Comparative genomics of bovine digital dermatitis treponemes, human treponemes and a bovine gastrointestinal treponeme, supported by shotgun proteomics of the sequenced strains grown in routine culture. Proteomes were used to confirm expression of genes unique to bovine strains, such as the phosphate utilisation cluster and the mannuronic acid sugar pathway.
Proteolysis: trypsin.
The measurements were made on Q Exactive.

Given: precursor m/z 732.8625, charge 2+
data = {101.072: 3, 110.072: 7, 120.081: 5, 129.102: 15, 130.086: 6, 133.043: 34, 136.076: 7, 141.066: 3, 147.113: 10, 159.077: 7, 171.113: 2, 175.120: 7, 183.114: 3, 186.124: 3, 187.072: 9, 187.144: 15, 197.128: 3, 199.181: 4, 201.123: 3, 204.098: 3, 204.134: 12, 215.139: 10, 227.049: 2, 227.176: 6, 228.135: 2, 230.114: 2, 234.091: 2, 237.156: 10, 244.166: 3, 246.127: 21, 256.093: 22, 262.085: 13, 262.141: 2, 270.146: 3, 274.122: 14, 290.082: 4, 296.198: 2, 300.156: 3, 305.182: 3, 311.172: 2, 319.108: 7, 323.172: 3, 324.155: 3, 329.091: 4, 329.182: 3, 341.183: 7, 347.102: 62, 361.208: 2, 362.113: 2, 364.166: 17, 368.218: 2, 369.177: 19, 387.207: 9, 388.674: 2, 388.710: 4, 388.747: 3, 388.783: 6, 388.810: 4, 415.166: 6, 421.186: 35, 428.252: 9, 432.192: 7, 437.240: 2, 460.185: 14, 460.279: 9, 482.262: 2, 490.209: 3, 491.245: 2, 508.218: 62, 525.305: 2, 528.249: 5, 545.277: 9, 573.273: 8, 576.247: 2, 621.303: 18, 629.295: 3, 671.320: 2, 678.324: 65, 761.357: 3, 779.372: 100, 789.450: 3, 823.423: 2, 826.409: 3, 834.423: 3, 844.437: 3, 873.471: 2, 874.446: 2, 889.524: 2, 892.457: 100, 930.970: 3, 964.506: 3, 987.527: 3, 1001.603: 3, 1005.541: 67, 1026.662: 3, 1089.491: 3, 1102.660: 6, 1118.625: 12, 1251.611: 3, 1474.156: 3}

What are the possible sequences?
GEC[Carbamidomethyl]ILLTGISGC[Carbamidomethyl]GK
Conf.: 95%

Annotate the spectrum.
y1-H2O = 129.102; y1-NH3 = 130.086; immonium C(cam) = 133.043; y1 = 147.113; a2 = 159.077; int GI = 171.113; int IS-H2O = 183.114; y2-H2O = 186.124; b2 = 187.072; int LT-CO = 187.144; int LT-H2O = 197.128; int IL-CO = 199.181; int IS = 201.123; y2 = 204.134; int LT = 215.139; int IL = 227.176; int C[Carbamidomethyl]I-CO = 246.127; int EC[Carbamidomethyl]-CO = 262.085; int C[Carbamidomethyl]I = 274.122; int EC[Carbamidomethyl] = 290.082; a3 = 319.108; b3-H2O = 329.091; b3 = 347.102; int SGC[Carbamidomethyl]G = 362.113; y3 = 364.166; int C[Carbamidomethyl]IL = 387.207; y4 = 421.186; a4 = 432.192; b4 = 460.185; y5-H2O = 490.209; y5 = 508.218; a5 = 545.277; b5 = 573.273; y6 = 621.303; y7 = 678.324; y8-H2O = 761.357; y8 = 779.372; b8-H2O = 826.409; y9-H2O = 874.446; y9 = 892.457; y10-H2O = 987.527; y10 = 1005.541; y11 = 1118.625